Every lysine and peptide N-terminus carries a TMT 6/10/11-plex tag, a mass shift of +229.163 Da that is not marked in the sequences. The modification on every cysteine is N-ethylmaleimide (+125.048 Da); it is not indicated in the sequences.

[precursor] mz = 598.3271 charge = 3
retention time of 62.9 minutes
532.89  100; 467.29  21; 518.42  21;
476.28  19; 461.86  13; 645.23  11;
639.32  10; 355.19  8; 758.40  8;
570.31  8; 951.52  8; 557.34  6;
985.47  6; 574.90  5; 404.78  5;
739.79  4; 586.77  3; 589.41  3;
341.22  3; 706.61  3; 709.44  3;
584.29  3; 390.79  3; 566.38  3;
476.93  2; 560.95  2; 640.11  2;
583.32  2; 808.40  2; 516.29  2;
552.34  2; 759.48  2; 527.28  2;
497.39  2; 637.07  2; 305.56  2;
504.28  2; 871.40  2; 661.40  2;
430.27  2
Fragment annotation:
- 355.19: b4++
- 404.78: b5++
- 461.86: b6++
- 516.29: y3+
- 518.42: b7++
- 574.90: b8++
- 639.32: b9++
- 645.23: y4+
- 709.44: b4+
- 758.40: y5+
- 759.48: y5+ iso1
- 808.40: b5+
- 871.40: y6+
- 985.47: y7+
Proposed peptide: HENVVNLIEICR 99%
Modified residues: only the fixed ones
Molecular formula: C75[13C]4H130N21[15N]O23S
Precursor mass error: +5.0 ppm
Intensity explained: 32%
Protein: Cyclin-dependent kinase 9 (Cdk9, Q99J95)
Residues: 75-86
Taxon: Mus musculus
Precursor neutral mass: 1791.959 Da

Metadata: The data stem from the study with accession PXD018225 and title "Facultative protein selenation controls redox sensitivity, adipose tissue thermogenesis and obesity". Source species: Mus musculus. Proteolysis was carried out with trypsin. Instrument: LTQ Orbitrap Velos (fragmentation by CID). MS2 resolution: low (0.5 m/z tolerance).